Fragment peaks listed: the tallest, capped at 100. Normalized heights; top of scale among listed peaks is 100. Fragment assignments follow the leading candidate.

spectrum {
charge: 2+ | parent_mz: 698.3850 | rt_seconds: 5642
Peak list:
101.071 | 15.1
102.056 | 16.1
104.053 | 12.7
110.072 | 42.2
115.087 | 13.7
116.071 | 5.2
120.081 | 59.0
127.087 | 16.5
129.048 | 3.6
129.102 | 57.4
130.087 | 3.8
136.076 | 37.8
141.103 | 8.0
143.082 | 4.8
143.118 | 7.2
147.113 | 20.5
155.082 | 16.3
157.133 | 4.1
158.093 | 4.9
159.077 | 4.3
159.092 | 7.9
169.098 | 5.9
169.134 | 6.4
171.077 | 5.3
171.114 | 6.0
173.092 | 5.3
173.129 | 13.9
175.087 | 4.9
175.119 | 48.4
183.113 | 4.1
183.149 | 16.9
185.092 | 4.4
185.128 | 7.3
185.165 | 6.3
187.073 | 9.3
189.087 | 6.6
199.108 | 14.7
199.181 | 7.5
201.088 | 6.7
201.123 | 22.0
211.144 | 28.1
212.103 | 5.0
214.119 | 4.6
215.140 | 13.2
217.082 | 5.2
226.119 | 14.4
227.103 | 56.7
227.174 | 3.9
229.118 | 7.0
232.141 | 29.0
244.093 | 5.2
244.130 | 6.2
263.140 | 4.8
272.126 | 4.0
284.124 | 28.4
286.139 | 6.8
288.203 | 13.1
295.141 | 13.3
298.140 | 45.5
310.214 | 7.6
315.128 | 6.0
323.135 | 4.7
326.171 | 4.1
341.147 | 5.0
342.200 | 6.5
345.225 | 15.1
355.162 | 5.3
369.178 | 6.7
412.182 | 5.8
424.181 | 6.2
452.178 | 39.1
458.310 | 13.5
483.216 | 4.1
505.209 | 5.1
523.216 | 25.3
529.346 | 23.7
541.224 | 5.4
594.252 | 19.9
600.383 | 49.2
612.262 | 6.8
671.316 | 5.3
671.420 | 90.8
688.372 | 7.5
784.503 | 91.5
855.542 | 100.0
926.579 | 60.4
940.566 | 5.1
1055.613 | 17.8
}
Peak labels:
y1 +R: 175.119
y2 +G: 232.141
y3 +L: 345.225
y4 +L: 458.310
y5 +A: 529.346
y6 +A: 600.383
y7 +A: 671.420
y8 +L: 784.503
y9 +A: 855.542
y10 +A: 926.579
y11 +E: 1055.613
b2 +EG: 187.073
b3 +G: 244.093
b4 +P: 341.147
b6 +EA: 541.224
b7 +A: 612.262
y1-NH3: 158.093
b4-H2O: 323.135
b5-H2O: 452.178
b6-H2O: 523.216
b7-H2O: 594.252
a1: 102.056
a2: 159.077
int AA-CO: 115.087
int GP-CO: 127.087
int AA: 143.082
int LG-CO: 143.118
int GP: 155.082
int AL-CO: 157.133
int LG: 171.114
int EA-CO: 173.092
int AL: 185.128
int PE-CO: 199.108
int LL-CO: 199.181
int EA: 201.088
int GGP: 212.103
int AAA: 214.119
int PE: 227.103
int LL: 227.174
int EAA: 272.126
int GPE: 284.124
int PEA: 298.140
int GPEA: 355.162
int PEAA: 369.178
Likeliest peptide: EGGPEAALAAALLGR
Probability correct: 99%
Modified residues: none | Chemical formula: C60H102N18O20 | Calculated mass: 1394.7518 Da | Precursor mass error: +2.6 ppm | Share of listed intensity explained: 64% | Bond coverage: 13 of 14 | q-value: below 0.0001 | From protein: PBS lyase HEAT-like repeat protein (MXAN_3838, Q1D5Q3) | Residues: 590-604 | Organism: Myxococcus xanthus

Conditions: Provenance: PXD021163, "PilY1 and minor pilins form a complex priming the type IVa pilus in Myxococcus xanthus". The sample is from Myxococcus xanthus DK 1622. Sample details: strain: DK1622 derivative. The protease here was trypsin. The data come from Q Exactive.